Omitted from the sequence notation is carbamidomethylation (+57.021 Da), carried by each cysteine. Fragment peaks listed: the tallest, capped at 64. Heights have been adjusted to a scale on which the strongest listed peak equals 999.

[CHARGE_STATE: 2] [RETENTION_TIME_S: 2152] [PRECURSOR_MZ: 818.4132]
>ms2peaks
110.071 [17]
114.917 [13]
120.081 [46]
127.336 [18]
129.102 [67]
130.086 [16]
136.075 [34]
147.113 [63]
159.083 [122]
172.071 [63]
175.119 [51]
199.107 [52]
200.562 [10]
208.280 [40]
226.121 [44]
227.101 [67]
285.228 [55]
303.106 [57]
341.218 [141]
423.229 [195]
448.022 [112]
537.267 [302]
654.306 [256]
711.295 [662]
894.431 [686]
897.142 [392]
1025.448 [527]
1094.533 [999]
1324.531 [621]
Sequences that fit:
#1 VAVNGTSIEEVNFEK: fairly high
Modifications: none
Chemical formula: C71H114N18O26
Theoretical neutral mass: 1634.8152 Da
Precursor mass error: -2.0 ppm
Bond coverage: 5 of 14
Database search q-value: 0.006
Source protein: Plasma membrane ATPase (PMA2, Q93Z22)
Location: 9-23
Precursor neutral mass: 1634.812 Da
Residues the ladder does not order: V1-T6, S7-I8, E9-V11, F13-E14
Interpreted peaks: [(147.113, "y1"), (423.229, "y3"), (537.267, "y4"), (894.431, "y7"), (1094.533, "y9"), (129.102, "y1-H2O"), (130.086, "y1-NH3"), (172.071, "internal-NG"), (120.081, "imm F")]

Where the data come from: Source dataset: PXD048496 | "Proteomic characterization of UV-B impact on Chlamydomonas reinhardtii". The biological material was derived from Chlamydomonas reinhardtii. Experimental condition: material: cells, membrane-enriched pellet; treatment: control (UV-B blocked); time: 16 h; medium: High Salt Medium. For digestion, trypsin was used. MS used: Q Exactive HF.